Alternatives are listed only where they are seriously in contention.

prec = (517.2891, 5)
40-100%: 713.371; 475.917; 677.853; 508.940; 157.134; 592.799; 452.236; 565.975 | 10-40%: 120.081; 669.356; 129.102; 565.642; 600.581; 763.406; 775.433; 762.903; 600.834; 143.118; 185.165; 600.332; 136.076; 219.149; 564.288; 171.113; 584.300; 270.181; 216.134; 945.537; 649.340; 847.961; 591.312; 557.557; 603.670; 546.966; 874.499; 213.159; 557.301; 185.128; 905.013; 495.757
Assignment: AISKVFELGLVAGLGHQEFARPSR, 90%
Modifications: none
Monoisotopic mass: 2581.4129 Da
Explained intensity: 75%
Cleavages seen: 11 of 23
Precursor neutral mass: 2581.409 Da
Residues the ladder does not order: A1-I2, S3-E7, Q17-R24
Labelled peaks: y13++ = 713.37; y13+++ = 475.92; y12++ = 677.85; y14+++ = 508.94; a2+ = 157.13; y10++ = 592.80; y12+++ = 452.24; y16+++ isotope = 565.98; immonium F = 120.08; y16+++ = 565.64; y14++ isotope = 763.41; b7+ = 775.43; y14++ = 762.90; int LG-CO = 143.12; int LV-CO = 185.17; y9++ = 564.29; int LG = 171.11; int GLV = 270.18; int SK = 216.13; b9+ = 945.54; y11++ = 649.34; y16++ = 847.96; int LV = 213.16; b2+ = 185.13; y8++ = 495.76

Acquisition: Recorded for this sample: run type: standard. Ions fragmented via HCD. These are synthetic peptides, not a digest.